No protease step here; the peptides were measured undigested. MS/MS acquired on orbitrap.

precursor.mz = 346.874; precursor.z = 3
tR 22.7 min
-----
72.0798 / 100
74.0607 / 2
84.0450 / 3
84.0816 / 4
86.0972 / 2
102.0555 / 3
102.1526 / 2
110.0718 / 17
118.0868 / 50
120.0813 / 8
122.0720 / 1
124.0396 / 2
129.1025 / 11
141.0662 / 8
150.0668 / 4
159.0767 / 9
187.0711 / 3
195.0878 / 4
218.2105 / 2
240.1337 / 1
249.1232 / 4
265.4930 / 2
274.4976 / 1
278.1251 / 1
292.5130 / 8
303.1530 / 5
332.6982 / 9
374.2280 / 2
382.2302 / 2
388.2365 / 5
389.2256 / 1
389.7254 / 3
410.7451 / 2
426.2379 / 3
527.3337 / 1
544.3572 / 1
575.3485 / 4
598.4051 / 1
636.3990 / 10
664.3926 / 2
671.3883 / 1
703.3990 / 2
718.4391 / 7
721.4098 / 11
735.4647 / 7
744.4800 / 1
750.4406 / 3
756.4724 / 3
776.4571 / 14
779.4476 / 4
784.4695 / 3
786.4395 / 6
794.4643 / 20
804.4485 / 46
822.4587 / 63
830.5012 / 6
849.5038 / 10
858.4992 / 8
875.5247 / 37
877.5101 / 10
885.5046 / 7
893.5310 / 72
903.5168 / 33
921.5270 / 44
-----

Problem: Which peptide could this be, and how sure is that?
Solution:
1. REKLHGTVV - 99%

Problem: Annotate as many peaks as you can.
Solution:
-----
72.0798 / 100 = imm V
74.0607 / 2 = imm T
84.0450 / 3 = imm E-H2O
84.0816 / 4 = imm K-NH3
86.0972 / 2 = imm L/I
102.0555 / 3 = imm E
102.1526 / 2 = n/a
110.0718 / 17 = imm H
118.0868 / 50 = y1
120.0813 / 8 = n/a
122.0720 / 1 = n/a
124.0396 / 2 = n/a
129.1025 / 11 = n/a
141.0662 / 8 = internal GT-H2O
150.0668 / 4 = n/a
159.0767 / 9 = internal GT
187.0711 / 3 = n/a
195.0878 / 4 = internal HG
218.2105 / 2 = n/a
240.1337 / 1 = n/a
249.1232 / 4 = n/a
265.4930 / 2 = n/a
274.4976 / 1 = n/a
278.1251 / 1 = n/a
292.5130 / 8 = n/a
303.1530 / 5 = n/a
332.6982 / 9 = b5(2+)
374.2280 / 2 = n/a
382.2302 / 2 = n/a
388.2365 / 5 = n/a
389.2256 / 1 = n/a
389.7254 / 3 = n/a
410.7451 / 2 = n/a
426.2379 / 3 = n/a
527.3337 / 1 = b4
544.3572 / 1 = n/a
575.3485 / 4 = n/a
598.4051 / 1 = n/a
636.3990 / 10 = a5
664.3926 / 2 = b5
671.3883 / 1 = n/a
703.3990 / 2 = b6-H2O
718.4391 / 7 = n/a
721.4098 / 11 = b6
735.4647 / 7 = n/a
744.4800 / 1 = n/a
750.4406 / 3 = n/a
756.4724 / 3 = n/a
776.4571 / 14 = n/a
779.4476 / 4 = n/a
784.4695 / 3 = n/a
786.4395 / 6 = n/a
794.4643 / 20 = a7
804.4485 / 46 = b7-H2O
822.4587 / 63 = b7
830.5012 / 6 = n/a
849.5038 / 10 = n/a
858.4992 / 8 = n/a
875.5247 / 37 = n/a
877.5101 / 10 = n/a
885.5046 / 7 = n/a
893.5310 / 72 = a8
903.5168 / 33 = b8-H2O
921.5270 / 44 = b8
-----